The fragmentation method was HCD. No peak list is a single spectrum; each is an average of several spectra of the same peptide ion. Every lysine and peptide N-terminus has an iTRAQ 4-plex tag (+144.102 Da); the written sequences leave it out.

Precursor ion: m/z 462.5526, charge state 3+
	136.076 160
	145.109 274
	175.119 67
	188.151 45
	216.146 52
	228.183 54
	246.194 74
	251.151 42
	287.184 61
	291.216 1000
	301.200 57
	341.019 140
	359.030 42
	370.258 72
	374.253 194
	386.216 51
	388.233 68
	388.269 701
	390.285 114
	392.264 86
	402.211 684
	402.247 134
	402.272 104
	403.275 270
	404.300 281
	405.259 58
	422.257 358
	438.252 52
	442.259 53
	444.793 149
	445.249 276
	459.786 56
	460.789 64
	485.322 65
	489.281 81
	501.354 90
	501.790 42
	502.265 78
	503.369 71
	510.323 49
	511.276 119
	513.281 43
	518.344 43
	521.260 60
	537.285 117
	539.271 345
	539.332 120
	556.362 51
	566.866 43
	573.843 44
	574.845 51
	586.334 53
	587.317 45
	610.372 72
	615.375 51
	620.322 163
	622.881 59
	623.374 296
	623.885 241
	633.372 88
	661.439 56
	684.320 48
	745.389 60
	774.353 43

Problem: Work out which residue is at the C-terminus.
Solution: Lysine, i.e. K.

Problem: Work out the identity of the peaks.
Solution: 291.216 y1 +K; 422.257 y2 +M; 537.285 y3 +D; 684.320 y4 +M(+15.99); 216.146 b1 +A; 287.184 b2 +A; 402.211 b3 +D; 539.271 b4 +H; 620.322 y4-64; 521.260 b4-18; 188.151 a1; 511.276 a4; 136.076 Y immonium; 145.109 cleaved tag

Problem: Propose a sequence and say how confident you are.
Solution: AADHYM(+15.99)DMK
Conf.: 0.99
Also possible: none

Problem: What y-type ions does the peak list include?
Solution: y1, y2, y3 and y4.

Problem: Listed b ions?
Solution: b1, b2, b3 and b4.